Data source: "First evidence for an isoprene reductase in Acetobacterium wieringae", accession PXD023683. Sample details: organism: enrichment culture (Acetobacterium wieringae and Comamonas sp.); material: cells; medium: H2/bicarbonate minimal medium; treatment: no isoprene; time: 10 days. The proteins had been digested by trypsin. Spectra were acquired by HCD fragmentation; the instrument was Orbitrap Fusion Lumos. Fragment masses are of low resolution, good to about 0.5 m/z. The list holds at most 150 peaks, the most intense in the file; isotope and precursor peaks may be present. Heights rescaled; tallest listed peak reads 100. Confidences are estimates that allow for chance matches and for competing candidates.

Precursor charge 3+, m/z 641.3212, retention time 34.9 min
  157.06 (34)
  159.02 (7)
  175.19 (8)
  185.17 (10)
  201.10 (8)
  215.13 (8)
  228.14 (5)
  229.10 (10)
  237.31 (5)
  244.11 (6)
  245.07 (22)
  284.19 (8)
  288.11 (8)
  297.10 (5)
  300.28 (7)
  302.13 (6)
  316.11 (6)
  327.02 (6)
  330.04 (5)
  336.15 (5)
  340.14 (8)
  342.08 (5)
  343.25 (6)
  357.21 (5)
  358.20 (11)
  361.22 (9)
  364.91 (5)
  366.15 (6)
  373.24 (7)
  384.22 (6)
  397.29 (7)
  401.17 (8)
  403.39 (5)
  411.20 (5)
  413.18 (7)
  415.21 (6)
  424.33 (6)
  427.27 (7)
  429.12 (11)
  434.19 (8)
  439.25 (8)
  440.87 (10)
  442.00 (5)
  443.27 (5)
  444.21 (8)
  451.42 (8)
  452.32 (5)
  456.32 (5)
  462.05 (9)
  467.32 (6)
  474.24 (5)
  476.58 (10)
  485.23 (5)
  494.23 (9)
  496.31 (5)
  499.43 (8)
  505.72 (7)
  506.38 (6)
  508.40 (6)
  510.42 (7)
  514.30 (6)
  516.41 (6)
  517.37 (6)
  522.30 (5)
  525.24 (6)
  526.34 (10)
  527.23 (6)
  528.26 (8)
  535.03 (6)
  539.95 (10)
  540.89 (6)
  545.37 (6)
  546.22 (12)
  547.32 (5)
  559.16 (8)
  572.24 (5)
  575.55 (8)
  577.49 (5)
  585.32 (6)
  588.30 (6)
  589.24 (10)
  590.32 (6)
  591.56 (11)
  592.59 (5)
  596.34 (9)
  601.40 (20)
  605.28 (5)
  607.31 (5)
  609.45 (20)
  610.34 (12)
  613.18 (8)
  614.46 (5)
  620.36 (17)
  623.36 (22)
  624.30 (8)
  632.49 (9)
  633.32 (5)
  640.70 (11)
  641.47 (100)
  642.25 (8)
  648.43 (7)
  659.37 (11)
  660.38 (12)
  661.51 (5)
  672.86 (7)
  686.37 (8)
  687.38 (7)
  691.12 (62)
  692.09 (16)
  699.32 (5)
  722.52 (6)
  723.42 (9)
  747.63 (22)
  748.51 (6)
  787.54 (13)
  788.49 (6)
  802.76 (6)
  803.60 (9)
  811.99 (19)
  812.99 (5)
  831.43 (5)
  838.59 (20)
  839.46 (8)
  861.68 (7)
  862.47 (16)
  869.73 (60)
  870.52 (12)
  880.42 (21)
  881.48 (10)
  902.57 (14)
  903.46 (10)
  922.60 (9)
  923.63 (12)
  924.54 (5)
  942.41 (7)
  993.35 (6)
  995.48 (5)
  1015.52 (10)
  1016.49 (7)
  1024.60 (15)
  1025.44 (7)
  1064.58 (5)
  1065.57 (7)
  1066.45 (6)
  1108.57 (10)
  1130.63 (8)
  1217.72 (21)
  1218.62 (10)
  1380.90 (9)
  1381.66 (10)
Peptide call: AIDEIYSDLDKINQER (secure, 99%)
Modified residues: none; Bonds covered: 12 of 15; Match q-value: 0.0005; Observed mass: 1920.942 Da; Residues the ladder does not order: A1-I2, N13-E15
Ion assignments:
175.19	y1
546.22	y4
659.37	y5
787.54	y6
902.57	y7
1015.52	y8
508.40	y8 2+
1130.63	y9
1217.72	y10
609.45	y10 2+
1380.90	y11
691.12	y11 2+
747.63	y12 2+
811.99	y13 2+
869.73	y14 2+
185.17	b2
300.28	b3
632.49	b11 2+
623.36	b11-H2O 2+
157.06	a2 or y1-H2O
547.32	y4 isotope
788.49	y6 isotope
903.46	y7 isotope
1016.49	y8 isotope
1218.62	y10 isotope